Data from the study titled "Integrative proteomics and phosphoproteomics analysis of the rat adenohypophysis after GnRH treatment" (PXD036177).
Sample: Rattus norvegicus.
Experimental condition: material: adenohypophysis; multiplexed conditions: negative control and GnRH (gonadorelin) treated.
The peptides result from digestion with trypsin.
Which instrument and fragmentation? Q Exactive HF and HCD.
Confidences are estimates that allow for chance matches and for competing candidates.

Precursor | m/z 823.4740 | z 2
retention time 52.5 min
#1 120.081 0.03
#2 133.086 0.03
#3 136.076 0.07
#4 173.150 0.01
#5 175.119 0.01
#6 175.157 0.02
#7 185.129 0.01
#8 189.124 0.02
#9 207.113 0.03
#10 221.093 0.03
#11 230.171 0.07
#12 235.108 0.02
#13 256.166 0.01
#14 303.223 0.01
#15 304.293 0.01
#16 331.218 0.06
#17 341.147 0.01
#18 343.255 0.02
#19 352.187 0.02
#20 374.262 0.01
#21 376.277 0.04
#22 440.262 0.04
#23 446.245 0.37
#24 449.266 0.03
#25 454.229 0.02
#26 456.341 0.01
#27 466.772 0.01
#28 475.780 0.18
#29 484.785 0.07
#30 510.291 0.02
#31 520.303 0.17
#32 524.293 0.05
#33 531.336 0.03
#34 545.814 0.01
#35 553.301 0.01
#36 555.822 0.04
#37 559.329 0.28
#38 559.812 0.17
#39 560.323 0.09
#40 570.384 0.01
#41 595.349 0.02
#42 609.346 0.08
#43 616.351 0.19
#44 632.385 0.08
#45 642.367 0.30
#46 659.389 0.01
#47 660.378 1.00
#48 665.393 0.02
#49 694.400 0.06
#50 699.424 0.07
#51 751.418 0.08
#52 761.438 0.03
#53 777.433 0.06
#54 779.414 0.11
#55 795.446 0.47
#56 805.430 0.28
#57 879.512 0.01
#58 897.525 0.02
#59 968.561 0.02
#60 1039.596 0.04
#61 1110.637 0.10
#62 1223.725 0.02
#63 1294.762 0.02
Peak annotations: 189.124: y(2) | 352.187: y(3) | 343.255: b(1) | 456.341: b(2) | 570.384: b(3) | 699.424: b(4) | 897.525: b(6) | 968.561: b(7) | 1039.596: b(8) | 1110.637: b(9) | 1223.725: b(10) | 1294.762: b(11) | 879.512: b(6)-H2O | 136.076: Y immonium | 230.171: cleaved tag
Rank 1: [+229.1629]-IINEPTAAAIAYGL - 90%
Modifications: a TMT 6/10/11-plex tag on the N-terminus | Theoretical neutral mass: 1644.9290 Da | Intensity explained: 10% | Bonds covered: 11 of 13 | Precursor neutral mass: 1644.933 Da | Specificity: one end was not made by the enzyme